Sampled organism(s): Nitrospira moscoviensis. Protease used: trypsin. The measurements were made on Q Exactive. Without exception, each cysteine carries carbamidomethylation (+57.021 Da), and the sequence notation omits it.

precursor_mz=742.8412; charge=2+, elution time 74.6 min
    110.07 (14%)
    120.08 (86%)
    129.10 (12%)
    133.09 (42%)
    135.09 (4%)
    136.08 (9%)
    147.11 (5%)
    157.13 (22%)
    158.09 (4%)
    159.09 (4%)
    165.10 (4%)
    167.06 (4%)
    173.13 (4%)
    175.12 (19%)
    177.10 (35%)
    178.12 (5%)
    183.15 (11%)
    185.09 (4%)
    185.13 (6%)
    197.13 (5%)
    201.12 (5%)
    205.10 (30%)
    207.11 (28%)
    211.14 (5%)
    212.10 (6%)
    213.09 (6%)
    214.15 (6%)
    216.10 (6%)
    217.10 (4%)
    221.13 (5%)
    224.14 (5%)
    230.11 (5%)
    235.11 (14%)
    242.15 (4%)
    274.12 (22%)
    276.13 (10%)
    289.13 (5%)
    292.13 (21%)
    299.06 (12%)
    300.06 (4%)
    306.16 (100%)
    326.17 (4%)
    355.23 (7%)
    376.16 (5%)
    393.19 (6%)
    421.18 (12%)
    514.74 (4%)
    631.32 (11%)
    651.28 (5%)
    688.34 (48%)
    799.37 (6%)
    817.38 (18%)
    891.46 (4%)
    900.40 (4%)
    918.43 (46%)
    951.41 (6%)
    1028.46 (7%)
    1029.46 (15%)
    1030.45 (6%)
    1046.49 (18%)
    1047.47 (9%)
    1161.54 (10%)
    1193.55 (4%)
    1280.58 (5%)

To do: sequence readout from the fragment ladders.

Charge 2+ and m/z 742.8412 put the neutral mass of the precursor at 1483.668 Da.

y ladder as read from the C-terminus, with water plus a proton (19.018) as the base:
y1 175.12: +156.10 = R
y2 306.16: +131.04 = M
y3 421.18: +115.02 = D
y5 631.32: +210.14 = possibly L/I + P
y6 688.34: +57.02 = G
y7 817.38: +129.04 = E
y8 918.43: +101.05 = T
y9 1046.49: +128.06 = Q
y10 1193.55: +147.06 = F
y11 1280.58: +87.03 = S
Going from the last y ion to the whole peptide (MH+): 204.10 = possibly F + G

b ladder, read from the N-terminal end, beginning with a proton (1.007):
b2 205.10: +204.09 = possibly F + G
b3 292.13: +87.03 = S
b(n) 951.41: +659.28 = a stretch of undetermined residues

Between the cleavages of b 951.41 and y 631.32, by the precursor mass: 97.05 = P
Between the cleavages of b 951.41 and y 421.18, by the precursor mass: 113.09 = L/I

From these steps alone: <gap 204.09>SFQTEGPLDMR. Mass does not tell L from I, so L stands for either.

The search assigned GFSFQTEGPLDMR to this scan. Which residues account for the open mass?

- GF: calculated 204.090, observed 204.09
Whole peptide: calculated 1483.677 Da, measured 1483.668.

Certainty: 99%
Peak labels:
y1 175.12
y2 306.16
y3 421.18
y5 631.32
y6 688.34
y7 817.38
y8 918.43
y9 1046.49
y10 1193.55
y11 1280.58
b2 205.10
b3 292.13
b9 951.41
y1-NH3 158.09
y2-NH3 289.13
y7-H2O 799.37
y9-NH3 1029.46
y9-H2O++ 514.74
b3-H2O 274.12
b10-NH3 1047.47
a2 177.10
int(PL-CO) 183.15
int(FS-CO) 207.11
int(PL) 211.14
int(QT-H2O) 212.10
int(FS-H2O) 217.10
int(QT) 230.11
int(FS) 235.11
int(FQ) 276.13
int(PLD) 326.17
Imm-F 120.08